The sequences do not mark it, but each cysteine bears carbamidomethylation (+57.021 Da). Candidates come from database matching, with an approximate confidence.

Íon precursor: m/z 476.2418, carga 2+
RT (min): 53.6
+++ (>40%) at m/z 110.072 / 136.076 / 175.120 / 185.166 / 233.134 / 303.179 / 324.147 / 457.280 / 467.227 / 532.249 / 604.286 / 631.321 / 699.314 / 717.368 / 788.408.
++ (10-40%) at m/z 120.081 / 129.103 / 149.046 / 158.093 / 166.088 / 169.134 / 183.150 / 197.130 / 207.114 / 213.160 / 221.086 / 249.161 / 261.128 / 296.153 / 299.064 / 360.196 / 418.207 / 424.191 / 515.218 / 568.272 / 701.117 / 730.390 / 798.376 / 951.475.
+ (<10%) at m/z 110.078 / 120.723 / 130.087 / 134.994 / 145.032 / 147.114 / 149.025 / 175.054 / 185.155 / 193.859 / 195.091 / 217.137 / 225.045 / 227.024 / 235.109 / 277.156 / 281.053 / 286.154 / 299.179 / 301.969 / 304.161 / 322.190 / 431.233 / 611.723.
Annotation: y1 = 175.12, y2 = 304.16, y3 = 467.23, y4 = 604.29, y5 = 717.37, y6 = 788.41, b2 = 235.11, y1-NH3 = 158.09, y2-H2O = 286.15, a2 = 207.11, prec = 951.48, internal ALH = 322.19, immonium H = 110.07, immonium Y = 136.08
Proposed peptides:
  YALHYER	99%
Modified residues: none
Formula: C44H62N12O12
Monoisotopic mass: 950.4610 Da
Intensity explained: 35%
Bonds covered: 6 of 6
Species: Homo sapiens
Order not shown by the fragments: none

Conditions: Origin (species): Homo sapiens. Peptides were fragmented with HCD.